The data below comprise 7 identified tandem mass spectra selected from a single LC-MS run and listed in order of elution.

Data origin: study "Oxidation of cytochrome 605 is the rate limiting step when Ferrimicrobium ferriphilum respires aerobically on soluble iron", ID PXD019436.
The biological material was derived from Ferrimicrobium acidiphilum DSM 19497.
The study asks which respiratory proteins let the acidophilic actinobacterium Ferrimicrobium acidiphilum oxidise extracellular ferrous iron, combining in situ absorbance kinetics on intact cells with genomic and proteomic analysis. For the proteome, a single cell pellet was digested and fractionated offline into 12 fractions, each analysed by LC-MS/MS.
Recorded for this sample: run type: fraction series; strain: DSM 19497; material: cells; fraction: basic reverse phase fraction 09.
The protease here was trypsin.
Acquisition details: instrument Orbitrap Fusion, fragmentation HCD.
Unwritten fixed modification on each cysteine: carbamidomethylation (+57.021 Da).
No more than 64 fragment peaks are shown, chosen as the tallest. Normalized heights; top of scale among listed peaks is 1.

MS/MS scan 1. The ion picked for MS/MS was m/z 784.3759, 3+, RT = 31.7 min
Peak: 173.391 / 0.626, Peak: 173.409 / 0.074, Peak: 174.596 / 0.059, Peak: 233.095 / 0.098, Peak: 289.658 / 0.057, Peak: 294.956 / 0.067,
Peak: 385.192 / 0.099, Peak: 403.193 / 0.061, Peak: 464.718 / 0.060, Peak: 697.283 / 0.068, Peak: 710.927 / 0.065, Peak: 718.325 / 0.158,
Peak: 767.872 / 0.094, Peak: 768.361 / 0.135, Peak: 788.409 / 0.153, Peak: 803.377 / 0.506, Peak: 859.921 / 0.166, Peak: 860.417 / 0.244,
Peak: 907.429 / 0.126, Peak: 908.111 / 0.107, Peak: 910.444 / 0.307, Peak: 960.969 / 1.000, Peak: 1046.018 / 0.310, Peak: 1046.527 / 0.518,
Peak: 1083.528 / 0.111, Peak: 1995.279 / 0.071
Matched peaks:
m/z 718.325: y12 2+
m/z 803.377: y14 2+ +AV
m/z 859.921: y15 2+ +I
m/z 910.444: y16 2+ +T
m/z 960.969: y17 2+ +T
m/z 1046.018: y19 2+ +GI
m/z 233.095: a2
m/z 860.417: y15 2+ 13C
m/z 1046.527: y19 2+ 13C
Best hit: EMGITTIAVYSDADRDAMHVR
P(correct): 0.90
Calculated monoisotopic mass: 2350.1046 Da
Mass error: +0.6 ppm
Explained intensity: 62%
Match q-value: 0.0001
Measured neutral mass: 2350.106 Da

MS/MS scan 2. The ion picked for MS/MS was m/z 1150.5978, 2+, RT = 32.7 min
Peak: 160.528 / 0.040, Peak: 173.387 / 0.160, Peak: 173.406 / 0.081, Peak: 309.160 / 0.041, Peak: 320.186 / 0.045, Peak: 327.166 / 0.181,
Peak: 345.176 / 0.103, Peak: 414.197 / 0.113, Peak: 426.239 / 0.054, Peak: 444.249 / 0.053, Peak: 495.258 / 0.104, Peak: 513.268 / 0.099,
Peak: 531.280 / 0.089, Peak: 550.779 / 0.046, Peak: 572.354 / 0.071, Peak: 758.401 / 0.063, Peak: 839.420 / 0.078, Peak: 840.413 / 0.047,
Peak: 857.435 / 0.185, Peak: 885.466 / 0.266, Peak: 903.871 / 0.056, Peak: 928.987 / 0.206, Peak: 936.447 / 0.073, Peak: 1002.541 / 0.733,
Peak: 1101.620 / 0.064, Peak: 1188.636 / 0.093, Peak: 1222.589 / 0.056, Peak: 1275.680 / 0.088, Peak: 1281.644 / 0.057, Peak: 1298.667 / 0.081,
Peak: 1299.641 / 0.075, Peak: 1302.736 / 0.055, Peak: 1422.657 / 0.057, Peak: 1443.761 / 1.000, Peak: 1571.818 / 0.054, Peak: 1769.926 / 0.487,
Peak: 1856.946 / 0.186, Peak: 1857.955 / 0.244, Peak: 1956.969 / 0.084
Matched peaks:
m/z 572.354: y6
m/z 758.401: y8 +GE
m/z 1002.541: y10 +PF
m/z 1101.620: y11 +V
m/z 1188.636: y12 +S
m/z 1275.680: y13 +S
m/z 1443.761: y15 +PA
m/z 1571.818: y16 +Q
m/z 1769.926: y18 +PT
m/z 885.466: y18 2+
m/z 1856.946: y19 +S
m/z 928.987: y19 2+
m/z 345.176: b4
m/z 444.249: b5 +V
m/z 531.280: b6 +S
m/z 857.435: b9 +PTQ
m/z 1298.667: b14
m/z 327.166: b4-H2O
m/z 426.239: b5-H2O
m/z 513.268: b6-H2O
m/z 839.420: b9-H2O
m/z 840.413: b9-NH3
m/z 1281.644: b14-NH3
m/z 414.197: internal SPTQ
m/z 495.258: internal PTQPA
m/z 1857.955: y19 13C
Best hit: ASSVVSPTQPASSVPFGEAGAVVR
P(correct): 0.90
Calculated monoisotopic mass: 2299.1808 Da
Mass error: +0.1 ppm
Explained intensity: 85%
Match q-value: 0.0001
Measured neutral mass: 2299.181 Da

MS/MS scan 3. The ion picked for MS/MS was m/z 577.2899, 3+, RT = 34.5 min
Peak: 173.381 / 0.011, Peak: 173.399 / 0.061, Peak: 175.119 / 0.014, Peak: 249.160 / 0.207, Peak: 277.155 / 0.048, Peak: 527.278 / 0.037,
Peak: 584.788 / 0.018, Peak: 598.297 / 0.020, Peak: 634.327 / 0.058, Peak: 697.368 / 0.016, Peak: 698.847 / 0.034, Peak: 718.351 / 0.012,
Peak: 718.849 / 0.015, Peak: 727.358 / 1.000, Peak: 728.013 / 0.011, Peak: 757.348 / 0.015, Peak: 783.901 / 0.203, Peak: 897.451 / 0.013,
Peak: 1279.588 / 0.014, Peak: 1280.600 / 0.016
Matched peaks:
m/z 175.119: y1 +R
m/z 598.297: y4 +FFE
m/z 697.368: y5 +V
m/z 897.451: y7 +AE
m/z 527.278: y8 2+ +R
m/z 584.788: y9 2+ +D
m/z 634.327: y10 2+ +V
m/z 698.847: y11 2+ +E
m/z 727.358: y12 2+ +G
m/z 783.901: y13 2+ +L
m/z 277.155: b2 +YL
m/z 718.351: y12-H2O 2+
m/z 718.849: y12-NH3 2+
m/z 249.160: a2
Best hit: YLGEVDRAEVFFER
P(correct): 0.99
Calculated monoisotopic mass: 1728.8471 Da
Mass error: +0.4 ppm
Explained intensity: 93%
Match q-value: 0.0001
Measured neutral mass: 1728.848 Da

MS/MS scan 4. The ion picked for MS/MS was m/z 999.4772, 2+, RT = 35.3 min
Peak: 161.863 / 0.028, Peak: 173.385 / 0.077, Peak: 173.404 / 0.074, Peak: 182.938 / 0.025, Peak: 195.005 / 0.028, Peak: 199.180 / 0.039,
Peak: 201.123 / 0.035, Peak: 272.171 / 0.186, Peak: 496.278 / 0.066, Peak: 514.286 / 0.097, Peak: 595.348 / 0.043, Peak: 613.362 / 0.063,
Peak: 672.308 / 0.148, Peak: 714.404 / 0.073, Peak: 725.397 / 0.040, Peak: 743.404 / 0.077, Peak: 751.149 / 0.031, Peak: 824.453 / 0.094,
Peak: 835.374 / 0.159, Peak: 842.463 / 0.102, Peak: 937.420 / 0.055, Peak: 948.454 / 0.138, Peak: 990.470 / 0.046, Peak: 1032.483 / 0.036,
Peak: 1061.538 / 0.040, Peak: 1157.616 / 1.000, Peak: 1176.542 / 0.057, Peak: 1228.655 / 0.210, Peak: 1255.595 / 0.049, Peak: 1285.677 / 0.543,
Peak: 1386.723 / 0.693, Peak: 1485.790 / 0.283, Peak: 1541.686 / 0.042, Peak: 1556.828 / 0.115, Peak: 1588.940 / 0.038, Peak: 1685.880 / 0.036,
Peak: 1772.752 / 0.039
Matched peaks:
m/z 272.171: y2 +PR
m/z 672.308: y6
m/z 835.374: y7 +Y
m/z 948.454: y8 +L
m/z 1061.538: y9 +L
m/z 1541.686: y13
m/z 937.420: b8
m/z 1032.483: b9-H2O
m/z 199.180: a2
m/z 990.470: parent-H2O 2+
Best hit: LITEDSYDLLYGNNDPR
P(correct): 0.90
Calculated monoisotopic mass: 1996.9378 Da
Mass error: +1.0 ppm
Explained intensity: 18%
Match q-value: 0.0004
Measured neutral mass: 1996.940 Da
Probably co-isolated: TVLEAVTGAPVTIEETGGVR (2+, m/z 1000.04): b2 201.123, b5 514.286, b7 714.404, b9 842.463, y11 1157.616, y12 1228.655, y13 1285.677, y14 1386.723, y15 1485.790, y16 1556.828, y17 1685.880

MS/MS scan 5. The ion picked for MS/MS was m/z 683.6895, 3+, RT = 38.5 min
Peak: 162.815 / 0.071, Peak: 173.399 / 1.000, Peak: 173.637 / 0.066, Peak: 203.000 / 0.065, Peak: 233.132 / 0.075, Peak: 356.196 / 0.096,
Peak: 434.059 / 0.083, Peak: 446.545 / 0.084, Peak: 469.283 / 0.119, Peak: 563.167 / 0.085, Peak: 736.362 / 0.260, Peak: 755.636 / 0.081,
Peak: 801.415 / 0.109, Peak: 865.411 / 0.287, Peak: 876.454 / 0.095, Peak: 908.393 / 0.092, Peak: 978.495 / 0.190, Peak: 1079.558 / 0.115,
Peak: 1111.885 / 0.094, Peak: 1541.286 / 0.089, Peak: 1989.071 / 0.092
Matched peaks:
m/z 736.362: y6
m/z 865.411: y7 +E
m/z 978.495: y8 +L
m/z 1079.558: y9 +T
m/z 356.196: b3 +LNQ
m/z 469.283: b4 +I
m/z 801.415: y7-CH4SO
Best hit: LNQIGTLTETLETM[Oxidation]ELAR
P(correct): 0.90
Calculated monoisotopic mass: 2048.0460 Da
Mass error: +0.3 ppm
Explained intensity: 36%
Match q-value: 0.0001
Measured neutral mass: 2048.047 Da

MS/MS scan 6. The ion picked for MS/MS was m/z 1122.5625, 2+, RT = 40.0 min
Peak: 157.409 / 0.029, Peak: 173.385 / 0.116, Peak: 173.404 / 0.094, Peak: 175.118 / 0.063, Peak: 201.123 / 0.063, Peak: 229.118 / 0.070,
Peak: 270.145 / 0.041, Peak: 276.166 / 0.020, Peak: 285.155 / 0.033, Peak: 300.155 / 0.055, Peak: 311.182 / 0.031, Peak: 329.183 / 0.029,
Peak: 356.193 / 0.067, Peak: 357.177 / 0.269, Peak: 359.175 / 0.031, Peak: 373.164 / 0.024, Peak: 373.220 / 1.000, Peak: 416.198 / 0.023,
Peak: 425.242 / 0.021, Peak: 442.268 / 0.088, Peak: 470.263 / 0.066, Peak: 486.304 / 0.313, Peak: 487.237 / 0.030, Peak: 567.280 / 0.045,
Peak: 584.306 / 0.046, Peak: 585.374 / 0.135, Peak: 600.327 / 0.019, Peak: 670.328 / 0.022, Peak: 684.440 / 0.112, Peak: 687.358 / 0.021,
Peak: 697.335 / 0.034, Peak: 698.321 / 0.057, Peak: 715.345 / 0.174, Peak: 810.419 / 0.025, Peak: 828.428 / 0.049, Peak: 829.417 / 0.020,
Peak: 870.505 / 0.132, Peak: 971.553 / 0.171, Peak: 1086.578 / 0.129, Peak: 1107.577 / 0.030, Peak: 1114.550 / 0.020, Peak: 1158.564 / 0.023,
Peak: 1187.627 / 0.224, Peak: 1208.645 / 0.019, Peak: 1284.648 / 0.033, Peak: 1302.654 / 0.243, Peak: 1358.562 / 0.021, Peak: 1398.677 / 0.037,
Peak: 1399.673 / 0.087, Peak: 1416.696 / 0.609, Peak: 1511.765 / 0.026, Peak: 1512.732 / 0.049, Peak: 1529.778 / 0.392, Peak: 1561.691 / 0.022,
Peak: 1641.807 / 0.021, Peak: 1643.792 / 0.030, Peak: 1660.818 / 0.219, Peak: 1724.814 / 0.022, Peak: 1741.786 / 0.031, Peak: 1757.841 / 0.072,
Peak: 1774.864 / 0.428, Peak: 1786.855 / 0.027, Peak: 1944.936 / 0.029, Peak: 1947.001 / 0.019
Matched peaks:
m/z 175.118: y1 +R
m/z 276.166: y2 +T
m/z 373.220: y3 +P
m/z 486.304: y4 +I
m/z 585.374: y5 +V
m/z 684.440: y6 +V
m/z 870.505: y8 +GE
m/z 971.553: y9 +T
m/z 1086.578: y10 +D
m/z 1187.627: y11 +T
m/z 1302.654: y12 +D
m/z 1416.696: y13 +N
m/z 1529.778: y14 +L
m/z 1660.818: y15 +M
m/z 1774.864: y16 +N
m/z 229.118: b2 +DI
m/z 300.155: b3 +A
m/z 357.177: b4 +G
m/z 470.263: b5 +I
m/z 584.306: b6 +N
m/z 715.345: b7 +M
m/z 828.428: b8 +L
m/z 356.193: y3-NH3
m/z 1284.648: y12-H2O
m/z 1398.677: y13-H2O
m/z 1399.673: y13-NH3
m/z 1511.765: y14-H2O
m/z 1643.792: y15-NH3
m/z 1757.841: y16-NH3
m/z 567.280: b6-NH3
m/z 697.335: b7-H2O
m/z 698.321: b7-NH3
m/z 810.419: b8-H2O
m/z 1741.786: b17-NH3
m/z 201.123: a2
m/z 329.183: a4
m/z 442.268: a5
m/z 285.155: internal GIN
m/z 359.175: internal INM
m/z 416.198: internal GINM
Best hit: DIAGINMLNDTDTGEVVIPTR
P(correct): 0.99
Calculated monoisotopic mass: 2243.1104 Da
Mass error: +0.0 ppm
Explained intensity: 88%
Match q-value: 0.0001
Measured neutral mass: 2243.110 Da

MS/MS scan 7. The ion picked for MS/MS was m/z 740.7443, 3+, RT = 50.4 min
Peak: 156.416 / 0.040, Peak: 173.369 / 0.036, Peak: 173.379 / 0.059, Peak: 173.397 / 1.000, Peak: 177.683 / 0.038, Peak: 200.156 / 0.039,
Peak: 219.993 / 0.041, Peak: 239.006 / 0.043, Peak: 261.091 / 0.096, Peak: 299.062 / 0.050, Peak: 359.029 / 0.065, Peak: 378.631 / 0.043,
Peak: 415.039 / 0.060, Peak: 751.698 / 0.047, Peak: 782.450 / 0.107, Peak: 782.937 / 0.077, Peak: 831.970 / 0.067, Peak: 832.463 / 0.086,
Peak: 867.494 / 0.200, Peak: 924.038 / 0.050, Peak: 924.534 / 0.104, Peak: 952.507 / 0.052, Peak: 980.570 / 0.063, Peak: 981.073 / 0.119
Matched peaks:
m/z 952.507: y8
m/z 782.450: y14 2+
m/z 831.970: y15 2+ +V
m/z 867.494: y16 2+ +A
m/z 924.038: y17 2+ +L
m/z 980.570: y18 2+ +L
m/z 261.091: b2 +ME
m/z 924.534: y17 2+ 13C
m/z 981.073: y18 2+ 13C
Best hit: MELLAVLQALVSHQGDLNIR
P(correct): 0.90
Calculated monoisotopic mass: 2219.2096 Da
Mass error: +0.7 ppm
Explained intensity: 33%
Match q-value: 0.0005
Measured neutral mass: 2219.211 Da